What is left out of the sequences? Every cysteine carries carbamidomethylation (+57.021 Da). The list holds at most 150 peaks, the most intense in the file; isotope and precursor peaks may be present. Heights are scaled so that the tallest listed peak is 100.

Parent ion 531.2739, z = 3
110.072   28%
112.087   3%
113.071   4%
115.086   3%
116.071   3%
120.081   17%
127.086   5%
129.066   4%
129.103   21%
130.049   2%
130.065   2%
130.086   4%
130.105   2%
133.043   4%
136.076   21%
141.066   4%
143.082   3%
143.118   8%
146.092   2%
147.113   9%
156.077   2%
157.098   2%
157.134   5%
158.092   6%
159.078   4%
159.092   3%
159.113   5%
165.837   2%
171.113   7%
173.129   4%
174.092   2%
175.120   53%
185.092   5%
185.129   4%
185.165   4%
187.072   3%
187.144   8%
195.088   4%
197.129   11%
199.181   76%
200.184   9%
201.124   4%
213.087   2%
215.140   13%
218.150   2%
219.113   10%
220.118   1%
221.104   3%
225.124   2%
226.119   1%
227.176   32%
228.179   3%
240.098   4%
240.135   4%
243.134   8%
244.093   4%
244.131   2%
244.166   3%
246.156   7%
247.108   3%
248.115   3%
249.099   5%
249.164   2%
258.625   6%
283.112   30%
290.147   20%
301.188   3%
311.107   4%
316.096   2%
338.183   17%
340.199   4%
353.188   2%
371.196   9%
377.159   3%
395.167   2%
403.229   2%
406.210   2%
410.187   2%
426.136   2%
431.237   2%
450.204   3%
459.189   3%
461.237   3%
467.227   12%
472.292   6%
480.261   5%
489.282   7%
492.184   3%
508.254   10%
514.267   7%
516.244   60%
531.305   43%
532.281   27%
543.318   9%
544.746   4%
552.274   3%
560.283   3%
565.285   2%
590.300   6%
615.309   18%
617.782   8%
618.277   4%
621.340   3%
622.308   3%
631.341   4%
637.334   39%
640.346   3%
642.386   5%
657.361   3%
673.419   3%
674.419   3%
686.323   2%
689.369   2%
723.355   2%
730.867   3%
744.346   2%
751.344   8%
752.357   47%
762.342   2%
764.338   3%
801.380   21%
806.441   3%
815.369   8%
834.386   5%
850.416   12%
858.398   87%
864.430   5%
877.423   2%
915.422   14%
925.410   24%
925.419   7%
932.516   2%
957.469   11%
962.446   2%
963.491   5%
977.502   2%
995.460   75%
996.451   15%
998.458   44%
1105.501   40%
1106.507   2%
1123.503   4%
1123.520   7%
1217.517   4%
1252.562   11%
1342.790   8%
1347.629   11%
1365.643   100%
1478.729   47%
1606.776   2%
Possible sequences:
- ILLEQHGGEVPEDR (near certain, 99%)
PTMs: none | Intensity explained: 51% | Backbone bonds with an ion: 11 of 13 | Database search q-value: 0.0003 | From protein: Endonuclease III (nth, A0ABD0BJN9) | Protein positions: 95-108 | Protein's organism: Enterobacter cloacae | Order not shown by the fragments: G8-E9, P11-E12
Ion assignments: imm. H 110.072 | imm. R-NH3 112.087 | y1-NH3 158.092 | internal GE-CO 159.078 | y1 175.120 | internal GE 187.072 | internal HG 195.088 | internal VP 197.129 | a2 199.181 | a2 isotope 200.184 | internal LE-CO 215.140 | internal LE-H2O 225.124 | b2 227.176 | b2 isotope 228.179 | internal LE 243.134 | internal GGE 244.093 | y4²⁺ 258.625 | y2 290.147 | internal LEQ 371.196 | internal EQH-H2O 377.159 | internal EQH 395.167 | internal LEQH 508.254 | y4 516.244 | y5 615.309 | y11-H2O²⁺ 617.782 | y13-H2O²⁺ 730.867 | y7 801.380 | y8 858.398 | b9 977.502 | y9 995.460 | y10-H2O 1105.501 | y10-H2O isotope 1106.507 | y10 1123.520 | y11 1252.562 | y12-H2O 1347.629 | y12 1365.643 | y13 1478.729

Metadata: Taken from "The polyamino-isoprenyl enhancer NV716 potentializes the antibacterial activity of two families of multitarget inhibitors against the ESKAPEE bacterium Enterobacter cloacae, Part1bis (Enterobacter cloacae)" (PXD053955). The sample material stems from Enterobacter cloacae. Sample details: strain: ATCC 23355; material: cell lysate; extract: streptavidin enrichment of click-labelled proteins. Protease for the digest: trypsin. Mass spectrometer: Q Exactive Plus. Peaks come from MaxQuant's processed lists, in which most multiply charged fragments are given as 1+.